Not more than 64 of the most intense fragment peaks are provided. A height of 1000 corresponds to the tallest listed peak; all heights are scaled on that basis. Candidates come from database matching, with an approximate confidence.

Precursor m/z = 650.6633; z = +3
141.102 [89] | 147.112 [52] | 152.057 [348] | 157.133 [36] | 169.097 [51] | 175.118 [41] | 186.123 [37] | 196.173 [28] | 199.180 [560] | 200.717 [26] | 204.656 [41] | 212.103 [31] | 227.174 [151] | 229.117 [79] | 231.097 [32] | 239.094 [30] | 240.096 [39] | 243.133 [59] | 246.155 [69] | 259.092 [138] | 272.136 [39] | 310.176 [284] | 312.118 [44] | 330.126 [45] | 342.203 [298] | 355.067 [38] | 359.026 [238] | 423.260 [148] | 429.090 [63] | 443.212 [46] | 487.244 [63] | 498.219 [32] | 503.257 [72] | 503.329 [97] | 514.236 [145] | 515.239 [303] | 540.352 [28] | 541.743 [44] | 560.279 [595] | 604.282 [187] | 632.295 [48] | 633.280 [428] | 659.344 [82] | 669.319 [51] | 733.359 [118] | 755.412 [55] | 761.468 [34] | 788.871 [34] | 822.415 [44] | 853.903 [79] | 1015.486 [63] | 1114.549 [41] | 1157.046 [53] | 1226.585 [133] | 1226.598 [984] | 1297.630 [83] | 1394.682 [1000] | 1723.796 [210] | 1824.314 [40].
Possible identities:
  IIEEAPAPNMEHDTRVK (0.99)
PTMs: none
Formula: C83H136N24O28S
Theoretical neutral mass: 1948.9677 Da
Intensity explained: 48%
Cleavages seen: 9 of 16
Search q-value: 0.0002
Protein: Methylcrotonoyl-CoA carboxylase subunit alpha, mitochondrial (mccc-1, O45430)
Position in protein: 255-271
Organism: Caenorhabditis elegans
Neutral mass: 1948.968 Da
Residues whose order the peaks leave open: P8-N9, M10-E11, H12-D13, T14-V16
Peak annotations:
* 141.102 = int AP-CO
* 147.112 = y(1)
* 169.097 = int AP
* 199.180 = a(2)
* 212.103 = int PN
* 227.174 = b(2)
* 231.097 = int EE-CO
* 243.133 = int IE
* 259.092 = int EE
* 312.118 = int EEA-H2O
* 330.126 = int EEA
* 443.212 = int IEEA
* 503.329 = y(4)
* 733.359 = y(13)++
* 755.412 = y(6)
* 788.871 = y(14)-H2O++
* 853.903 = y(15)-NH3++
* 1015.486 = y(8)
* 1226.598 = y(10)
* 1297.630 = y(11)
* 1394.682 = y(12)
* 1723.796 = y(15)

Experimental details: organism=Caenorhabditis elegans. Protease for the digest: trypsin. The experiment used Q Exactive as its mass spectrometer. Fragment m/z values are singly charged equivalents where a charge could be assigned, and as recorded otherwise.